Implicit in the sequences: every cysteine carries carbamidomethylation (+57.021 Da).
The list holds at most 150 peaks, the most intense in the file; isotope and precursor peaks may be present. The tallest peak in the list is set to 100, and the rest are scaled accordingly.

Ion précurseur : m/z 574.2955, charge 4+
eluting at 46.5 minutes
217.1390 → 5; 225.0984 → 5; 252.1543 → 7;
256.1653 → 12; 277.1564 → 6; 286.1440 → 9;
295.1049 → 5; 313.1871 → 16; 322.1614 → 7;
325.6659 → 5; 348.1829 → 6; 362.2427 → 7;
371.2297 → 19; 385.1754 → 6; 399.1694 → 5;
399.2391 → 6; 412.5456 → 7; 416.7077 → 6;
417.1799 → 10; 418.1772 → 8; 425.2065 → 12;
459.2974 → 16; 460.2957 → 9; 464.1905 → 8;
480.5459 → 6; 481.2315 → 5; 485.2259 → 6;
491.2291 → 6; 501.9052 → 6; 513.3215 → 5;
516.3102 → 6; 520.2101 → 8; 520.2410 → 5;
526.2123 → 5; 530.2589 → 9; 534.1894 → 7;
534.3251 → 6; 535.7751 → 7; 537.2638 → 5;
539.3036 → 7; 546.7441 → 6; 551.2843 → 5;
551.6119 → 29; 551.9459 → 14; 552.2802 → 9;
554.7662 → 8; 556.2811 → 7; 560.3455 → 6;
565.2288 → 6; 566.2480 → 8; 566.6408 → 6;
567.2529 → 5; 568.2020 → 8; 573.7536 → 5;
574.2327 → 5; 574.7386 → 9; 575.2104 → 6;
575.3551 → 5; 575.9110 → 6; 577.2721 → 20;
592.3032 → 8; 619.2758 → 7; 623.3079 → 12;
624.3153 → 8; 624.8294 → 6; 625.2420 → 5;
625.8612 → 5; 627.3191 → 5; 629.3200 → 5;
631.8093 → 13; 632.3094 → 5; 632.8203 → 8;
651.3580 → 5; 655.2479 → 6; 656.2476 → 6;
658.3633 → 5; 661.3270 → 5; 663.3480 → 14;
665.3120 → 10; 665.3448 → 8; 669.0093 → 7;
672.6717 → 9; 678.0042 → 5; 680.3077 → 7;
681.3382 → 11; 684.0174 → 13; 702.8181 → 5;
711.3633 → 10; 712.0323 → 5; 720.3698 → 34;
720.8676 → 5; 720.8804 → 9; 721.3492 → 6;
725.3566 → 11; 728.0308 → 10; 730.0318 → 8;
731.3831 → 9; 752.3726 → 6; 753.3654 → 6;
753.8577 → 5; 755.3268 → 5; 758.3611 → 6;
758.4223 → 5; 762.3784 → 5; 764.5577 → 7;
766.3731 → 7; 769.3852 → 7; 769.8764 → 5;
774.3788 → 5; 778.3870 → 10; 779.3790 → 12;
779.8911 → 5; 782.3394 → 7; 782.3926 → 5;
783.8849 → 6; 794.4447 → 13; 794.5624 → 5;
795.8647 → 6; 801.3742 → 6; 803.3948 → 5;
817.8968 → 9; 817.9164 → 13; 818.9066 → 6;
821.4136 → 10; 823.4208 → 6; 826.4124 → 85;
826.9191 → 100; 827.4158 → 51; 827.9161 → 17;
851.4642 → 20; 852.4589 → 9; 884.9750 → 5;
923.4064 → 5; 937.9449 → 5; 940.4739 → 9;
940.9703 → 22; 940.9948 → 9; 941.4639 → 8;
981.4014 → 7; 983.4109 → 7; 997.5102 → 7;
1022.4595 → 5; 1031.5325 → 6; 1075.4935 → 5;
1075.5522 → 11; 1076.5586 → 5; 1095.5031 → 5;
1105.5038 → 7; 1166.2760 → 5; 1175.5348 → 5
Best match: IMGLDLPDGGHLSHGYATPSKK (99%)
Error: +0.2 ppm; Matched intensity: 37%; Measured neutral mass: 2293.153 Da; Stretches of unproven order: I1-M2, G3-L4, P7-D8, H11-L12, S13-H14, Y16-A17, S20-K22
Identified fragments: 362.2427 (y3+), 459.2974 (y4+), 560.3455 (y5+), 794.4447 (y7+), 851.4642 (y8+), 1075.5522 (y10+), 663.3480 (y12++), 720.3698 (y14++), 826.4124 (y16++), 551.2843 (y16+++), 940.4739 (y18++), 627.3191 (y18+++), 684.0174 (y20+++), 530.2589 (b5+), 711.3633 (y14-H2O++), 769.3852 (y15-NH3++), 817.8968 (y16-NH3++), 217.1390 (a2+), 313.1871 (int. PSK), 417.1799 (int. MGLD), 464.1905 (int. PDGGH), 577.2721 (int. PDGGHL), 720.8676 (y14++ isotope), 826.9191 (y16++ isotope), 827.4158 (y16++ 2nd isotope), 827.9161 (y16++ 3rd isotope), 1076.5586 (y10+ isotope)

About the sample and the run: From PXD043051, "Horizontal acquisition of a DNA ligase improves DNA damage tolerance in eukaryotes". Origin (species): Adineta vaga. Sample details: material: whole animal soluble protein extract. Protease: trypsin. The experiment used timsTOF Pro as its mass spectrometer.